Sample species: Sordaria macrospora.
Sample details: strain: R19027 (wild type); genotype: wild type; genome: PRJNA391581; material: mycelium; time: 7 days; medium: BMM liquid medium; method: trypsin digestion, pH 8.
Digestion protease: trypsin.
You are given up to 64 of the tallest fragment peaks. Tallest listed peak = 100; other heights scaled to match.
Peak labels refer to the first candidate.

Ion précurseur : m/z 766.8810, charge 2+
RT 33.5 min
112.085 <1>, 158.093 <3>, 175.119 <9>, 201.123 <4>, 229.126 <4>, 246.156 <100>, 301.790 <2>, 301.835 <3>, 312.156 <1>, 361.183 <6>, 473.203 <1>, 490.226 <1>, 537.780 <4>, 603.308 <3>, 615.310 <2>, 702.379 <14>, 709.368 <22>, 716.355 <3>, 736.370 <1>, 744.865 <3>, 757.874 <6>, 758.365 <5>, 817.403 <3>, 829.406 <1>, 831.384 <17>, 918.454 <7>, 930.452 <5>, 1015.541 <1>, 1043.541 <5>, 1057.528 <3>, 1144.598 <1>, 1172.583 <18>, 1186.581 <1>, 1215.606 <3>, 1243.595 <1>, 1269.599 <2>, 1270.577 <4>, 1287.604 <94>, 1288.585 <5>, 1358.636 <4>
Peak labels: y2 at 246.16, b11 at 1287.60, y12++ at 709.37, b10 at 1172.58, b7 at 831.38, y6 at 702.38, y1 at 175.12, y8 at 918.45, p-H2O++ at 757.87, y3 at 361.18, b9 at 1043.54, p-NH3++ at 758.37, b8 at 930.45, a2 at 201.12, y9++ at 537.78, b11-NH3 at 1270.58, b12 at 1358.64, y7 at 817.40, y5 at 603.31, y1-NH3 at 158.09, y9-NH3 at 1057.53, b6 at 716.36, b5 at 615.31, b11-H2O at 1269.60, y4 at 490.23, a9 at 1015.54, y4-NH3 at 473.20, y10-NH3 at 1186.58, b3-H2O at 312.16
Peptide call: DLTERTDVIEDAR (confident)
Molecular formula: C62H105N19O26; Monoisotopic mass: 1531.7478 Da; Mass error: -0.2 ppm; Intensity explained: 93%; Bond coverage: 10 of 12; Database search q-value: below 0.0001; Protein match: DJ-1/PfpI domain-containing protein (SMACR_00892, A0A8S8ZPG9); Species: Sordaria macrospora; Measured neutral mass: 1531.747 Da; Stretches of unproven order: L2-E4